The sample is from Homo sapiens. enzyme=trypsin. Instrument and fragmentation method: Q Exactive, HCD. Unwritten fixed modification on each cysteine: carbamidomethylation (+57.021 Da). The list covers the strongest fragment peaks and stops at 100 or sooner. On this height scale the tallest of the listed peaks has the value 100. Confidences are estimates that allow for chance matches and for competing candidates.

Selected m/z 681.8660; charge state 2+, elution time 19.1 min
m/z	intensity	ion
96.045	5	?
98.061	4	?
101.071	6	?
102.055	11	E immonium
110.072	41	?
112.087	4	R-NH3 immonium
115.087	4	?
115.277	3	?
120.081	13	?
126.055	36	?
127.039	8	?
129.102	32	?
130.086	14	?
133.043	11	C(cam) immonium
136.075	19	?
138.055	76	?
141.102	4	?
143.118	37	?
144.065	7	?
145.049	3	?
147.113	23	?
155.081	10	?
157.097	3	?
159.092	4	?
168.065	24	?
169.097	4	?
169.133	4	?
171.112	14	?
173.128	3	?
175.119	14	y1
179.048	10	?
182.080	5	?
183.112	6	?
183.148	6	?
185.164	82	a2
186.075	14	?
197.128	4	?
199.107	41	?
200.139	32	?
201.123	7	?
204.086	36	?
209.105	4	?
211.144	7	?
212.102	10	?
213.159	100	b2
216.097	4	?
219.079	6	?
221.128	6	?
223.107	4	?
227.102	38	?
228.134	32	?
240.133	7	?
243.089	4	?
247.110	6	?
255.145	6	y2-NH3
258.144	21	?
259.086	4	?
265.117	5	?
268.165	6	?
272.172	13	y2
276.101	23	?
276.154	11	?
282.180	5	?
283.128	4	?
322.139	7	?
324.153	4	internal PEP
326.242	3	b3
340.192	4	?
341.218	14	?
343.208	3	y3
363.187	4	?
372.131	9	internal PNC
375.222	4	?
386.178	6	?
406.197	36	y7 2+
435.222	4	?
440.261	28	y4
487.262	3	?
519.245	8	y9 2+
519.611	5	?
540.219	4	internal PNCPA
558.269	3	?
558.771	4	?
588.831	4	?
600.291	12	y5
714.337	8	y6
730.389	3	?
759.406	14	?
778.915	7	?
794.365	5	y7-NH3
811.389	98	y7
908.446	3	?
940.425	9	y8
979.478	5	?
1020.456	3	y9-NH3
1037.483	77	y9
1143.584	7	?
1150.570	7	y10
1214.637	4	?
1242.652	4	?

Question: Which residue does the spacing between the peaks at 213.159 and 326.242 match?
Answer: That is a gap of 113.083, so it matches leucine or isoleucine (L/I) (residue mass 113.084).

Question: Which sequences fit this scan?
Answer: VLLPEPNCPAPR (confidence 99%)

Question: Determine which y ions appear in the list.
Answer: y1, y2, y3, y4, y5, y6, y7, y8, y9 and y10.

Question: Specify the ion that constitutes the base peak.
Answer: m/z 213.159 = b2; the first 2 residues (VL), charge 1+.

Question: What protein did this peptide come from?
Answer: CCN family member 3 (CCN3, P48745), residues 148 to 159.